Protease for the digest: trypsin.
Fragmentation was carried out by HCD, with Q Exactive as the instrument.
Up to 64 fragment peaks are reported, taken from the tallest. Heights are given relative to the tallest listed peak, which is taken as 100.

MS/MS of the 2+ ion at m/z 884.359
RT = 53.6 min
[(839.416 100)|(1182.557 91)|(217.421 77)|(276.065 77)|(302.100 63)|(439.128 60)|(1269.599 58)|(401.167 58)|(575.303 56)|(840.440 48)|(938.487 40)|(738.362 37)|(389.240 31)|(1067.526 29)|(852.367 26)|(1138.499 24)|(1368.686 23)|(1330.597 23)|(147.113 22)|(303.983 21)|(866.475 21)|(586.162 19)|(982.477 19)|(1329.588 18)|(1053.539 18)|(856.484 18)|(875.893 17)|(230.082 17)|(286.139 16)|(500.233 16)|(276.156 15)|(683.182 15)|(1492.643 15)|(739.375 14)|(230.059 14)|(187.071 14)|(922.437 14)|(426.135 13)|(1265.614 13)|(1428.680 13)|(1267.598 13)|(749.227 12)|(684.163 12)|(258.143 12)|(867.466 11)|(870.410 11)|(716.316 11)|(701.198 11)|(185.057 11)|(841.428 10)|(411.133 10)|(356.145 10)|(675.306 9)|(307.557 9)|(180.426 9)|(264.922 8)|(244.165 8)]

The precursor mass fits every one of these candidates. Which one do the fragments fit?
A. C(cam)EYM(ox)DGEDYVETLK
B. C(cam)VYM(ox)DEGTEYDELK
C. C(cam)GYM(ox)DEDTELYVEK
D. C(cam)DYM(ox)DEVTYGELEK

Answer: D, C(cam)DYM(ox)DEVTYGELEK.

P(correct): 0.99
Matched peaks: 147.113 (y1), 187.071 (GE internal), 258.143 (y2-H2O), 276.065 (b2), 276.156 (y2), 389.240 (y3), 411.133 (a3), 426.135 (DYM(ox) internal), 439.128 (b3), 575.303 (y5), 586.162 (b4), 683.182 (b5-H2O), 701.198 (b5), 738.362 (y6), 839.416 (y7), 938.487 (y8), 1067.526 (y9), 1182.557 (y10), 1329.588 (y11), 1330.597 (y11 isotope), 1492.643 (y12)
Apparently also in the isolation window: DGEVVSEATQQQHEVL/2 at m/z 884.92, with 302.100 (b3), 401.167 (b4), 500.233 (b5), 1053.539 (y9), 1269.599 (y11)